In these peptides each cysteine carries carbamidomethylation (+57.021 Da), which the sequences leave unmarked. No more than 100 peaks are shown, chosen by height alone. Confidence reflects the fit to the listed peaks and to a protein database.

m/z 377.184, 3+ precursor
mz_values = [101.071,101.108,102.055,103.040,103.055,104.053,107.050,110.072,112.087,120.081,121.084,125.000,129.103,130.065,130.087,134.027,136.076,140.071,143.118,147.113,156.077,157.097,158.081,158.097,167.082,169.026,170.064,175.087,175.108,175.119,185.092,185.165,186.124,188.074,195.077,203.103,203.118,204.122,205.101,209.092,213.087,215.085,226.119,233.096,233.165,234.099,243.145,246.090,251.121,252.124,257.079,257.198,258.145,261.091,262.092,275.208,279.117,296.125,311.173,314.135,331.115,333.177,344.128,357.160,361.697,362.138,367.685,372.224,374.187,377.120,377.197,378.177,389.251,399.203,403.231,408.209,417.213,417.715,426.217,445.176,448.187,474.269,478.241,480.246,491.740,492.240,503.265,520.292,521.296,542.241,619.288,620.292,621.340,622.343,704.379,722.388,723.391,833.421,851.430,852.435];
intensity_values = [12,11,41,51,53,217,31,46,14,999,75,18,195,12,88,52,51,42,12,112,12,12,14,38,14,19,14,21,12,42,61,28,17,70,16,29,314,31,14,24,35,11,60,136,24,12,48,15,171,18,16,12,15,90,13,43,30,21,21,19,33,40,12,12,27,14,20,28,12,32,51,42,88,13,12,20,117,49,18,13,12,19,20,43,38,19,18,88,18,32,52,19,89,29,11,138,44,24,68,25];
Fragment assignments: [(147.113, "y1"), (275.208, "y2"), (389.251, "y3"), (520.292, "y4"), (621.340, "y5"), (311.173, "y5++"), (722.388, "y6"), (361.697, "y6++"), (851.430, "y7"), (426.217, "y7++"), (491.740, "y8++"), (279.117, "b2"), (129.103, "y1-H2O"), (130.087, "y1-NH3"), (257.198, "y2-H2O"), (372.224, "y3-NH3"), (503.265, "y4-NH3"), (704.379, "y6-H2O"), (833.421, "y7-H2O"), (417.213, "y7-H2O++"), (251.121, "a2"), (175.108, "int TT-CO"), (185.092, "int TT-H2O"), (203.103, "int TT"), (205.101, "int TM-CO"), (215.085, "int TM-H2O"), (233.096, "int TM"), (243.145, "int NK"), (246.090, "int MN"), (261.091, "int ME"), (344.128, "int MET-H2O"), (362.138, "int MET"), (374.187, "int MNK"), (448.187, "int TTMN"), (101.108, "imm(K)"), (102.055, "imm(E)"), (104.053, "imm(M)"), (120.081, "imm(F)"), (121.084, "imm(F) iso1"), (234.099, "int TM iso1"), (252.124, "a2 iso1"), (262.092, "int ME iso1"), (417.715, "y7-H2O++ iso1"), (492.240, "y8++ iso1"), (521.296, "y4 iso1"), (622.343, "y5 iso1"), (723.391, "y6 iso1"), (852.435, "y7 iso1")]
Ranking:
1) FMETTMNKK: firm
Elemental formula: C48H80N12O15S2 | Monoisotopic mass: 1128.5308 Da | Matched intensity: 67% | Backbone bonds with an ion: 8 of 8 | Protein match: Guanylate-binding protein 6 (GBP6, Q6ZN66) | Position in protein: 383-391 | Precursor neutral mass: 1128.530 Da | Stretches of unproven order: none

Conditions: The sample derives from Homo sapiens. The sample: material: saliva; clinical group: healthy; fraction: 8. Digested with trypsin. The technique used to fragment the peptides was HCD.